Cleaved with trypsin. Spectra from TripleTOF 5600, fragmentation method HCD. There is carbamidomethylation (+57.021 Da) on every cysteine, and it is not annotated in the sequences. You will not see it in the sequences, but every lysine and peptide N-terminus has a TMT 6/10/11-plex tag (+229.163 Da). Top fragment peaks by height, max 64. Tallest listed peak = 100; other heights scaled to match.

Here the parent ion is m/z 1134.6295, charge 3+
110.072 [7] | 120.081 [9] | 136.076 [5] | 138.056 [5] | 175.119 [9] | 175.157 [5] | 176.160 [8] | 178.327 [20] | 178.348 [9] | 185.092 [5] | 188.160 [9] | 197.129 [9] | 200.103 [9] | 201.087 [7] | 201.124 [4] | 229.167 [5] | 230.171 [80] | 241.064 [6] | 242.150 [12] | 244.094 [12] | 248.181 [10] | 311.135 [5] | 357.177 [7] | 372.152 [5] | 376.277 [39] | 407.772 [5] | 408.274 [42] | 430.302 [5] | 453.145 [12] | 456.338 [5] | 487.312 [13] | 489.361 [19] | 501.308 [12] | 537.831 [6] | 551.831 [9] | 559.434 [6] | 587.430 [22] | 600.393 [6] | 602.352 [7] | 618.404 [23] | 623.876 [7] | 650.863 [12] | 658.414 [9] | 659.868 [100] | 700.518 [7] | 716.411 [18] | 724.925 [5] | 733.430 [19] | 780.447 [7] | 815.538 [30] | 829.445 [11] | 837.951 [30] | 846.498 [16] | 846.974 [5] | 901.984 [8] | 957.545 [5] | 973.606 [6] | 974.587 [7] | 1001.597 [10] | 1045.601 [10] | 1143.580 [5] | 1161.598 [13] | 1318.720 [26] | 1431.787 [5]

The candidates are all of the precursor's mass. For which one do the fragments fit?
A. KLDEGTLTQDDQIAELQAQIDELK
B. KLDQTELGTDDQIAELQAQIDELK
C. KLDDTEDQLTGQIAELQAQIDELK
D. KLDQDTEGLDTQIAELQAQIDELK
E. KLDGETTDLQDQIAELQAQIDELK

E

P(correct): 99%
Matched peaks: 376.28 [y1] | 489.36 [y2] | 618.40 [y3] | 733.43 [y4] | 974.59 [y6] | 1045.60 [y7] | 587.43 [b1] | 700.52 [b2] | 815.54 [b3] | 408.27 [b3++] | 1001.60 [b5] | 501.31 [b5++] | 551.83 [b6++] | 602.35 [b7++] | 1318.72 [b8] | 659.87 [b8++] | 716.41 [b9++] | 780.45 [b10++] | 837.95 [b11++] | 901.98 [b12++] | 600.39 [y3-H2O] | 957.55 [y6-NH3] | 650.86 [b8-H2O++] | 829.45 [b11-NH3++] | 559.43 [a1] | 973.61 [a5] | 200.10 [internal QA] | 201.09 [internal AE] | 242.15 [internal LQ] | 244.09 [internal QD] | 357.18 [internal DLQ] | 372.15 [internal QDQ] | 230.17 [cleaved tag]